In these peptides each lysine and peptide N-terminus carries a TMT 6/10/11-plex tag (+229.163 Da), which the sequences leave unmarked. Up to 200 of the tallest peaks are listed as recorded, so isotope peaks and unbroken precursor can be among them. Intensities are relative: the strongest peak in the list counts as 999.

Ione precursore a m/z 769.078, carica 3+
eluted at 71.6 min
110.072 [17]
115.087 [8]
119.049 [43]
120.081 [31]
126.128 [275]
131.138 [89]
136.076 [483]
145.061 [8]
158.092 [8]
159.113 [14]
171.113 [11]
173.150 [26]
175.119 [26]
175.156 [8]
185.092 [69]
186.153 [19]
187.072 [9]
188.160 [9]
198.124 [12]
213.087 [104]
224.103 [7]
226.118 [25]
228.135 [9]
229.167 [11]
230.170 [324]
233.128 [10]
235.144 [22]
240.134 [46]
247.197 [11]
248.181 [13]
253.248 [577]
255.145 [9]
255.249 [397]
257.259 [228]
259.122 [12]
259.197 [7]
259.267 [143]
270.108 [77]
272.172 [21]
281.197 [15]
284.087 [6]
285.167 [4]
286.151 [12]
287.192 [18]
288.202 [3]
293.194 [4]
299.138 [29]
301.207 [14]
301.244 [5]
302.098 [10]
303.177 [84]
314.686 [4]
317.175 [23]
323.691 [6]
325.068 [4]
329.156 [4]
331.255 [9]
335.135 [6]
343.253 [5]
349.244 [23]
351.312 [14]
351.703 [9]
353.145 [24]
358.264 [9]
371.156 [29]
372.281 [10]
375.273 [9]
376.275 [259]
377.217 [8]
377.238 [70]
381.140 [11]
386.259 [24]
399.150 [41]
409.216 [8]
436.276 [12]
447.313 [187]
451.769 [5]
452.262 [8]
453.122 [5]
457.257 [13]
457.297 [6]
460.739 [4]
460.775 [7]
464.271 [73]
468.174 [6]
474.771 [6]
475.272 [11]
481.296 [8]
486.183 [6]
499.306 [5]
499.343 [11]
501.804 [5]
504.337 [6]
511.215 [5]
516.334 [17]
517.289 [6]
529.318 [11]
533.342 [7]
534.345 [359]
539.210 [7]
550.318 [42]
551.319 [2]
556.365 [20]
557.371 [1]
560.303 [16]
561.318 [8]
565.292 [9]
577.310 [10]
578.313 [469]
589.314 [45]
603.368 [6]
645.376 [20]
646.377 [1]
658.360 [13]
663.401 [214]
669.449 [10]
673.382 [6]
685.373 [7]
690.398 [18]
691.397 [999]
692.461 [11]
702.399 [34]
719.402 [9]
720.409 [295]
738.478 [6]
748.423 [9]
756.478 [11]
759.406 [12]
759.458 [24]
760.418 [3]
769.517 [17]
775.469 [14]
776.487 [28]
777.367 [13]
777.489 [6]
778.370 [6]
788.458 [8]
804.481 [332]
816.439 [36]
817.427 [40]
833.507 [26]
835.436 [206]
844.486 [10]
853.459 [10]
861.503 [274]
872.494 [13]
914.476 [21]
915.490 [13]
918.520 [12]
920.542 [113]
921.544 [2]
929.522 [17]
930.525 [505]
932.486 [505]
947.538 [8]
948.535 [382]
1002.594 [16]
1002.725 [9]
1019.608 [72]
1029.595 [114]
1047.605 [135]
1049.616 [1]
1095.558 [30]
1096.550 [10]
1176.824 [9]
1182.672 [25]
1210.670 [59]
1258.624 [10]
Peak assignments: 120.081 imm F, 126.128 tag reporter, 131.138 tag reporter, 136.076 imm Y, 145.061 int. GS, 171.113 int. IG, 185.092 int. PD-CO, 187.072 int. GE, 213.087 int. PD, 228.135 int. NL, 230.170 whole tag, 270.108 int. PDG, 284.087 int. DGE-H2O, 302.098 int. DGE, 349.244 a1, 351.703 y5-H2O++, 358.264 y1-H2O, 376.275 y1, 377.238 b1, 399.150 int. PDGE, 409.216 y6-H2O++, 436.276 a2, 447.313 y2, 464.271 b2, 486.183 int. PDGES, 516.334 y3-H2O, 534.345 y3, 539.210 int. YYPD, 550.318 a3, 551.319 a3 13C, 560.303 b3-H2O, 578.313 b3, 645.376 y4-H2O, 646.377 y4-H2O 13C, 663.401 a4, 673.382 b4-H2O, 691.397 b4, 702.399 y5-H2O, 720.409 y5, 776.487 a5, 777.489 a5 13C, 804.481 b5, 817.427 y6-H2O, 833.507 a6, 835.436 y6, 861.503 b6, 914.476 y7-H2O, 920.542 a7, 921.544 a7 13C, 930.525 b7-H2O, 932.486 y7, 948.535 b7, 1019.608 a8, 1029.595 b8-H2O, 1047.605 b8, 1095.558 y8, 1182.672 a9, 1210.670 b9, 1258.624 y9
Match: FSNLIGSVYYPDGESAK (prob. 0.99)
PTMs: only the fixed ones; Intensity explained: 74%; Backbone bonds with an ion: 15 of 16; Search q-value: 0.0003; Residues the ladder does not order: G13-E14

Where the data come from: The specimen is from Lathyrus oleraceus subsp. oleraceus. The sample: material: seed protein isolate. The digestion used trypsin. MS/MS acquired on Q Exactive.